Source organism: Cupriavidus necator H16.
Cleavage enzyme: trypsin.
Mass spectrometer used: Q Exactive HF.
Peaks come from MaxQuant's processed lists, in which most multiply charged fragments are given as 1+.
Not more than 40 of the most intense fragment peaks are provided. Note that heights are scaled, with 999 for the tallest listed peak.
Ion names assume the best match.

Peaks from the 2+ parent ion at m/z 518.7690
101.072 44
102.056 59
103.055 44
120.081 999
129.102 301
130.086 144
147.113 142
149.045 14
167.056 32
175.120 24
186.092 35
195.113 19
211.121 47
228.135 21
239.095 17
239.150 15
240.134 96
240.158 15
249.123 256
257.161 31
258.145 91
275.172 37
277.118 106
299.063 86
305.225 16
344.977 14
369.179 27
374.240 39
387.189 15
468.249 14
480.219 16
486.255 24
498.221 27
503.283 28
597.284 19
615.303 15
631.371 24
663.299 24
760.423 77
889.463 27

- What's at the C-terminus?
  Lysine, symbol K.

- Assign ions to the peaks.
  {"147.11": "y1 +K", "275.17": "y2 +Q", "374.24": "y3 +V", "503.28": "y4 +E", "760.42": "y6 +EK", "889.46": "y7 +E", "277.12": "b2 +FE", "663.30": "b5 +EKE", "129.10": "y1-18", "130.09": "y1-17", "257.16": "y2-18", "258.15": "y2-17", "486.26": "y4-17", "249.12": "a2", "228.14": "int. VQ", "369.18": "int. EEK-18", "387.19": "int. EEK", "101.07": "imm. Q", "102.06": "imm. E", "120.08": "imm. F"}

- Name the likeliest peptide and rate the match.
  FEEKEVQK (99%)

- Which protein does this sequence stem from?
  Chaperone protein DnaK (dnaK, Q0K757), residues 77 to 84.

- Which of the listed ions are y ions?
  y1, y2, y3, y4, y6 and y7.

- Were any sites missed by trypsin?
  Missed cleavage count: 1; located after K4.